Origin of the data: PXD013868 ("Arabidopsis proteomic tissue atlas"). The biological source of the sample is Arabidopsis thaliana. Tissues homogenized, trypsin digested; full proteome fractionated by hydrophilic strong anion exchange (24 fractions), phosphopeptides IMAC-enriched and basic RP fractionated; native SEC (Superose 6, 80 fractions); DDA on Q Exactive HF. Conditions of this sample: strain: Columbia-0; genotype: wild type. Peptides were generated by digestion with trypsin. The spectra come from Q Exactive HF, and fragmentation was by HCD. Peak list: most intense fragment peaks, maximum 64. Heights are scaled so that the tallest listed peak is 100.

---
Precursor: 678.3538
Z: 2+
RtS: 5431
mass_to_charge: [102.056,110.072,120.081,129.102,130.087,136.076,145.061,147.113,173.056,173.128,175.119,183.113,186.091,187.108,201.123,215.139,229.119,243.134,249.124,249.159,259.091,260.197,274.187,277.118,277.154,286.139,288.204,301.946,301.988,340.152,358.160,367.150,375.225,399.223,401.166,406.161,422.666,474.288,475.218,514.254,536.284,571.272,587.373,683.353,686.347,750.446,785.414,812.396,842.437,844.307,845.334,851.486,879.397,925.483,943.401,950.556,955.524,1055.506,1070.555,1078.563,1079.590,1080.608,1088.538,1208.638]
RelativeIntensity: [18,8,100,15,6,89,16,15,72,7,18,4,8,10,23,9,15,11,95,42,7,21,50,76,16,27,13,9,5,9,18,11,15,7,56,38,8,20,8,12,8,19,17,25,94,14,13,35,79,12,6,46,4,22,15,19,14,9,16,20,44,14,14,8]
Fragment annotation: imm(F) = 120.081; a2 = 249.124; imm(Y) = 136.076; b2 = 277.118; y7 = 851.486; y9 = 1079.590; b3 = 406.161; y2 = 260.197; y4 = 474.288; y8 = 950.556; imm(E) = 102.056; internal EEV = 358.160; y5 = 587.373; y1 = 147.113; y3 = 375.225; y1-18 = 129.102; y6 = 750.446; internal EEV-18 = 340.152; y10 = 1208.638; y1-17 = 130.087
Rank 1: FEEVTYIVDLK (confidence 0.90)
PTMs: none
Elemental formula: C64H98N12O20
Intensity explained: 43%
Bond coverage: 10 of 10
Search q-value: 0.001
Neutral mass: 1354.693 Da